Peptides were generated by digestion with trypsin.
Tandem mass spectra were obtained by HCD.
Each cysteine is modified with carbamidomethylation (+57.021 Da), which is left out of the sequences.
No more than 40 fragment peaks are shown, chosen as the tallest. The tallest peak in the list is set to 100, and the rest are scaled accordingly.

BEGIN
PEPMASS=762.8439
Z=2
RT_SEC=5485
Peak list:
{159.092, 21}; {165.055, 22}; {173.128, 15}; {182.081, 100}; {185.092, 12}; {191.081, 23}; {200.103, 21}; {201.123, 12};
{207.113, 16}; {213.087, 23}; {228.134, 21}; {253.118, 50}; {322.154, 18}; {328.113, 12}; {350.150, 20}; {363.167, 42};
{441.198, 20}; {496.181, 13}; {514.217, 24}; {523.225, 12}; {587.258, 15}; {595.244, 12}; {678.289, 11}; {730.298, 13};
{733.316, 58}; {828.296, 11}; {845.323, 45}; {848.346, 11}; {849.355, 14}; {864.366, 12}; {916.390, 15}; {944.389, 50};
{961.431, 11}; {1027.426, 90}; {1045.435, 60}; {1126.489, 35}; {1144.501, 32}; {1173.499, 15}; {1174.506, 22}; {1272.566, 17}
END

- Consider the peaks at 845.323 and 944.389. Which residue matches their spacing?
  They sit 99.066 apart, and that matches valine (V) (residue mass 99.068).

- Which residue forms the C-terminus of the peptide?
  Tyrosine [Y].

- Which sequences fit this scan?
  1. YWENHDVTVQAY [near certain]

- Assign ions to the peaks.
    182.08 y1
  253.12 y2
  350.15 b2
  730.30 b5
  845.32 b6
  944.39 b7
  1045.44 b8
  523.23 b8²⁺
  1144.50 b9
  1272.57 b10
  363.17 y3-H2O
  828.30 b6-NH3
  1027.43 b8-H2O
  514.22 b8-H2O²⁺
  1126.49 b9-H2O
  322.15 a2
  916.39 a7
  173.13 internal-VT-CO
  200.10 internal-QA
  201.12 internal-VT
  228.13 internal-VQ
  496.18 internal-ENHD
  159.09 imm(W)

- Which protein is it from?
  DNA binding HTH domain-containing protein (B9G79_12555, A0A1Z3NA56, Bdellovibrio bacteriovorus), residues 22 to 33; the same sequence is also encoded elsewhere (other genes: 1).

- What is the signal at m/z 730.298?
  The ion observed at m/z 730.298 is b5. It represents the first 5 residues (YWENH), charge 1+.

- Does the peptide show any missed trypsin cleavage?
  No site was missed.